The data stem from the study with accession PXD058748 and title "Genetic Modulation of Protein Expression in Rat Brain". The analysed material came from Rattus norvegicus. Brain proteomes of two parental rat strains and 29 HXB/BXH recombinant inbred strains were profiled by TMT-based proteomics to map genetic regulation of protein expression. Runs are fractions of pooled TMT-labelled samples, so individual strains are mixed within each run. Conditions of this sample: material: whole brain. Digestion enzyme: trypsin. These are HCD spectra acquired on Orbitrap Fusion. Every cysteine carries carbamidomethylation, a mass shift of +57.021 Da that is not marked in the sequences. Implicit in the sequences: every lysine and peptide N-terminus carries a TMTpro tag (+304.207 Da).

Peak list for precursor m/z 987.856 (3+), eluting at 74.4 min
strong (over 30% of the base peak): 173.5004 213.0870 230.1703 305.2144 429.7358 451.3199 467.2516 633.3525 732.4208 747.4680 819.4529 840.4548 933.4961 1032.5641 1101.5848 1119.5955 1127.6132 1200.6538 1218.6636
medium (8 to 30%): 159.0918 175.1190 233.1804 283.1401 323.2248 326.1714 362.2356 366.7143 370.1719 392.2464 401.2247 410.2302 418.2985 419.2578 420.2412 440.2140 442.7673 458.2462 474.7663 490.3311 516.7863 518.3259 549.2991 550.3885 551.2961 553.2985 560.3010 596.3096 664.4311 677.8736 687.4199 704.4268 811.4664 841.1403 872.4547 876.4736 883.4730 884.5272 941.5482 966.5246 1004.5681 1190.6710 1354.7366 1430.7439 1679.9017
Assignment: GGVDVSGGVSVPDINLGEGHM(+15.99)NVK [0.99]
Bond coverage: 18 of 23 | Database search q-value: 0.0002 | Protein: AHNAK nucleoprotein (Ahnak, A0ABK0LFP9) | Protein's organism: Rattus norvegicus | Neutral mass: 2960.546 Da | Residues whose order the peaks leave open: P12-D13, I14-L16, G17-G19
What each peak is: 451.3199 (y1 +K), 550.3885 (y2 +V), 664.4311 (y3 +N), 811.4664 (y4 +M(+15.99)), 474.7663 (y5^2 +H), 596.3096 (y8^2 +GEG), 872.4547 (y13^2), 362.2356 (b1 +G), 419.2578 (b2 +G), 518.3259 (b3 +V), 633.3525 (b4 +D), 732.4208 (b5 +V), 819.4529 (b6 +S), 876.4736 (b7 +G), 933.4961 (b8 +G), 1032.5641 (b9 +V), 1119.5955 (b10 +S), 1218.6636 (b11 +V), 1430.7439 (b13 +PD), 747.4680 (y4-CH4SO), 884.5272 (y5-CH4SO), 442.7673 (y5-CH4SO^2), 941.5482 (y6-CH4SO), 1127.6132 (y8-CH4SO), 1354.7366 (y10-CH4SO), 1679.9017 (y13-CH4SO), 840.4548 (y13-CH4SO^2), 1101.5848 (b10-H2O), 1200.6538 (b11-H2O), 490.3311 (a3), 704.4268 (a5), 1004.5681 (a9), 1190.6710 (a11), 966.5246 (precursor-CH4SO^3), 213.0870 (PD internal), 326.1714 (PDI internal), 440.2140 (PDIN internal), 553.2985 (PDINL internal), 305.2144 (intact tag)